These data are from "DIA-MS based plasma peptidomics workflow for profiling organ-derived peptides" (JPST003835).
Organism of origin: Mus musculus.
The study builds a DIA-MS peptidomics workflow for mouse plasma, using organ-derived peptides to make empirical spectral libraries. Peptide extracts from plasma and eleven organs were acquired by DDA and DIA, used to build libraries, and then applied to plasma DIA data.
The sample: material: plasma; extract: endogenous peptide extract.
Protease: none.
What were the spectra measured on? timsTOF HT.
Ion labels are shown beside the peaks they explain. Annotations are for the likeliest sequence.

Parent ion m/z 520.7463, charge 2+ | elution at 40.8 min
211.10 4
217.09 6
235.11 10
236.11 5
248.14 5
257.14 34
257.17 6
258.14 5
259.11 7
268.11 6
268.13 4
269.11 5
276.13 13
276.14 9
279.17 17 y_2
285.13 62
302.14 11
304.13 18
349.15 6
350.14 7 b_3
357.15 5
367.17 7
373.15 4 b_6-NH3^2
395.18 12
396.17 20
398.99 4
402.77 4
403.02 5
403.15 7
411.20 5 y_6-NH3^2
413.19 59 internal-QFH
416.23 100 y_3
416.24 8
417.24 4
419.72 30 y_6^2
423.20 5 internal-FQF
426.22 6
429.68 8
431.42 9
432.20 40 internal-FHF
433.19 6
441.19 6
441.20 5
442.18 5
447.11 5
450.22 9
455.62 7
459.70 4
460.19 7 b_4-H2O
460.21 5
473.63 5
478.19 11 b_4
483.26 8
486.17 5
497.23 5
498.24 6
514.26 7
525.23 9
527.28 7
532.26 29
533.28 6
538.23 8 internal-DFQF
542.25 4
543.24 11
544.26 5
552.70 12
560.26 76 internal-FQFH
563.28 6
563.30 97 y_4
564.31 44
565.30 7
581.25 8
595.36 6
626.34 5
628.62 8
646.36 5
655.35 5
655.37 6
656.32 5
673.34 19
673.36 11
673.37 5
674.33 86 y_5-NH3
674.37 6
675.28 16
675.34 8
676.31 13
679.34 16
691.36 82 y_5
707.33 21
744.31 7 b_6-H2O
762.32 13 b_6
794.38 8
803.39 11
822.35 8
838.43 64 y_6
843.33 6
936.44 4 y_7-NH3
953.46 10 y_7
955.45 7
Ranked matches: {"SDFQFHFL": 0.99}
Modifications: none; Precursor error: +1.6 ppm; Explained intensity: 50%; Bond coverage: 6 of 7; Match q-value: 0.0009; Protein: Ubiquitin carboxyl-terminal hydrolase 9X (Usp9x, P70398); Residues: 1111-1118; Observed mass: 1039.478 Da; Stretches of unproven order: F7-L8